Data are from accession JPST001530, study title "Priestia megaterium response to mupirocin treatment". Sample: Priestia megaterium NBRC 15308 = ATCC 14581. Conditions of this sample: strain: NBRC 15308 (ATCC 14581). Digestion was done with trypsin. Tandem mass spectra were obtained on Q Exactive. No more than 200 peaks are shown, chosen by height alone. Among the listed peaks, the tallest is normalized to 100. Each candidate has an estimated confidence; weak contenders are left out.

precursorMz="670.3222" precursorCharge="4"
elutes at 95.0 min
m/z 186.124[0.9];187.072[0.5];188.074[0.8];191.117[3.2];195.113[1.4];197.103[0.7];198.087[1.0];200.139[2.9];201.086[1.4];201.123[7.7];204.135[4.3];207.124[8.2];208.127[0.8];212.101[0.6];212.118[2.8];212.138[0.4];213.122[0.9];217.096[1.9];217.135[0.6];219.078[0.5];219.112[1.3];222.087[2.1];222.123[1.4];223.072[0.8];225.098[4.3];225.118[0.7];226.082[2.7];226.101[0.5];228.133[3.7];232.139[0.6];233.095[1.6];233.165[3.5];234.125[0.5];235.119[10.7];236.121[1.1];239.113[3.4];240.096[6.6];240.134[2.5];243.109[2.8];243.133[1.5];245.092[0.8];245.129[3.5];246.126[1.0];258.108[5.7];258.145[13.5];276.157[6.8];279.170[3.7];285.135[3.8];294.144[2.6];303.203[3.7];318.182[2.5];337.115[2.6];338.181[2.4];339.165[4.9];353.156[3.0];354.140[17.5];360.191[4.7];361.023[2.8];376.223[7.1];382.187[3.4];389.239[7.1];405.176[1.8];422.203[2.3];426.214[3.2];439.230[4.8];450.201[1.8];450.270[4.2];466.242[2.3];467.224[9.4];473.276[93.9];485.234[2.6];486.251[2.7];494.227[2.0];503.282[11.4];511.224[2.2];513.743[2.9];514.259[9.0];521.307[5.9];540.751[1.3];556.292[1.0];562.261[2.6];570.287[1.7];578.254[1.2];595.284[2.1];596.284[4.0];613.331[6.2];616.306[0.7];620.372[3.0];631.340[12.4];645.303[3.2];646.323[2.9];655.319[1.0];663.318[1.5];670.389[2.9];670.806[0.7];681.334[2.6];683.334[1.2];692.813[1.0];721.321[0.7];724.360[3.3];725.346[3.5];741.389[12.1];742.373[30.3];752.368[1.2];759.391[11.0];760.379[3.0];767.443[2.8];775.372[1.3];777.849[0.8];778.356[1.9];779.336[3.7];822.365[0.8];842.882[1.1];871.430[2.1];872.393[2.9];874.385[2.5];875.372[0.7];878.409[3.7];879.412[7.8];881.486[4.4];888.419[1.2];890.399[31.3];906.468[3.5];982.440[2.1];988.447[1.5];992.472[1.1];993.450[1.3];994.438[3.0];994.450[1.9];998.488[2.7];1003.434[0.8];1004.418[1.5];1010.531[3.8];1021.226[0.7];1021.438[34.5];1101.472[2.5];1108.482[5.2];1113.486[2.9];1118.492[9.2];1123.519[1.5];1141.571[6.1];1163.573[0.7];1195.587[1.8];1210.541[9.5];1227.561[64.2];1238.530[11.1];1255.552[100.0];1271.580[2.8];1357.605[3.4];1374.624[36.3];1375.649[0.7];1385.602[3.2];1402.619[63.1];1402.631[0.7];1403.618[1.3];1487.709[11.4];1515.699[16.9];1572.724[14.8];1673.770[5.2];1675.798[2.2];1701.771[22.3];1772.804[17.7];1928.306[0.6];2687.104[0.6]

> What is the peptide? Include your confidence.
FNDLREDMPHFIGEAFQQNLEK (firm, 99%)

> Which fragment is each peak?
187.072: internal GE
191.117: internal AF-CO
200.139: internal NL-CO
201.086: internal EA
207.124: internal PH-CO
208.127: internal PH-CO 13C
219.112: internal AF
228.133: internal NL
234.125: a2
235.119: internal PH
236.121: internal PH 13C
240.096: internal GEA-H2O
243.109: internal QN
243.133: internal LE
245.092: b2-NH3
258.108: internal GEA
258.145: y2-H2O
276.157: y2
285.135: internal HF
318.182: internal FIG
382.187: internal PHF
389.239: y3
405.176: internal GEAF
485.234: internal QNLE
486.251: y4-NH3
503.282: y4
511.224: b8++
514.259: internal DLRE
613.331: y5-H2O
631.340: y5
681.334: internal PHFIGE
692.813: b11-H2O++
741.389: y6-H2O
742.373: y6-NH3
775.372: b6
778.356: b13-NH3++
842.882: b14-NH3++
872.393: b7-H2O
890.399: b7
906.468: y7
993.450: a8
1003.434: b8-H2O
1004.418: b8-NH3
1021.438: b8
1101.472: b9-NH3
1118.492: b9
1163.573: y10
1227.561: a10
1238.530: b10-NH3
1255.552: b10
1374.624: a11
1385.602: b11-NH3
1402.619: b11
1403.618: b11 13C
1487.709: a12
1515.699: b12
1572.724: b13
1673.770: a14
1701.771: b14
1772.804: b15